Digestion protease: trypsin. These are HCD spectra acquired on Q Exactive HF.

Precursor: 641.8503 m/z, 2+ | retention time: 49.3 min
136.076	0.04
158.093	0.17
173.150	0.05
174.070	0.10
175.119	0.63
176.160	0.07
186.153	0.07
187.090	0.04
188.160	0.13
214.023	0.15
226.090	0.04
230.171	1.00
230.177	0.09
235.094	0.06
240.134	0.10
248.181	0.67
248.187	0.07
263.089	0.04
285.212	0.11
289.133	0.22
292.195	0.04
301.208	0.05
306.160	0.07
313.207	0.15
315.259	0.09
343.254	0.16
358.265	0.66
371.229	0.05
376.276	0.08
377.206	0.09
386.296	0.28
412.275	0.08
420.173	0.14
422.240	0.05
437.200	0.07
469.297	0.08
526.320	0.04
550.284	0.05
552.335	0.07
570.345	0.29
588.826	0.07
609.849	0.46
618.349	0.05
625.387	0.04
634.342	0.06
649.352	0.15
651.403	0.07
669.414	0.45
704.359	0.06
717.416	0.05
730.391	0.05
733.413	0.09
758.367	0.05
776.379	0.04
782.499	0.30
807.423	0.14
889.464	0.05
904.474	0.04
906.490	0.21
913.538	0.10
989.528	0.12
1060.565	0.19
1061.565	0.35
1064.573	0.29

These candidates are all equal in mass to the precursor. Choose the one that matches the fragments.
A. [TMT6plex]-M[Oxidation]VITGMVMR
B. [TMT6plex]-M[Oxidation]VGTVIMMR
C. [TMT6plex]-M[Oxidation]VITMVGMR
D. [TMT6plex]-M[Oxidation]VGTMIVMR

B ([TMT6plex]-M[Oxidation]VGTVIMMR). Number of matched b and y ions: 5 for A, 10 for B, 5 for C and 7 for D.

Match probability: 99%
Labelled peaks: y1 175.119 | y2 306.160 | y3 437.200 | y4 550.284 | y5 649.352 | y7 807.423 | y8 906.490 | b1 377.206 | b4 634.342 | b5 733.413 | y1-NH3 158.093 | y2-NH3 289.133 | y3-NH3 420.173 | y8-NH3 889.464 | b2-CH4SO 412.275 | b3-CH4SO 469.297 | b4-CH4SO 570.345 | b5-CH4SO 669.414 | b6-CH4SO 782.499 | b7-CH4SO 913.538 | parent-CH4SO²⁺ 609.849 | GTVI internal 371.229 | whole tag 230.171